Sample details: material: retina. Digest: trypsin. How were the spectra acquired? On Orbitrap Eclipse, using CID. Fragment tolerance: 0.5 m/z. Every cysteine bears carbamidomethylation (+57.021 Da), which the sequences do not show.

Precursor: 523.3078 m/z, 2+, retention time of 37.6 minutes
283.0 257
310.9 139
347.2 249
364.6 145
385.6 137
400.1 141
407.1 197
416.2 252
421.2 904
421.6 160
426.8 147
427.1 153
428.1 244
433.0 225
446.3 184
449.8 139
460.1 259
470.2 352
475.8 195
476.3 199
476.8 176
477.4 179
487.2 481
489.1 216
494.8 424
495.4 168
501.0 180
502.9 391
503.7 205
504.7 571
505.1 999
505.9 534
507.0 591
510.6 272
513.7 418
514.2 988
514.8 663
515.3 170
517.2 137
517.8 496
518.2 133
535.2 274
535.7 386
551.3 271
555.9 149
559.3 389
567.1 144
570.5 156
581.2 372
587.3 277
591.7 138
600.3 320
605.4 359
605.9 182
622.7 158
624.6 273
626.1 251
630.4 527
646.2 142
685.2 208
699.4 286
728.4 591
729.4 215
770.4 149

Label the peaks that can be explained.
347.2: y3 | 446.3: y4 | 559.3: y5 | 630.4: y6 | 729.4: y7 | 494.8: y10(2+) | 416.2: b5 | 487.2: b6 | 600.3: b7 | 699.4: b8 | 514.2: prec-18(2+)

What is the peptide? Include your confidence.
  GGMAVALVVTK	0.99

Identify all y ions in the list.
y3, y4, y5, y6, y7 and y10.

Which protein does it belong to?
RNA-binding protein Ro60 (RO60, O08848), residues 160 to 170.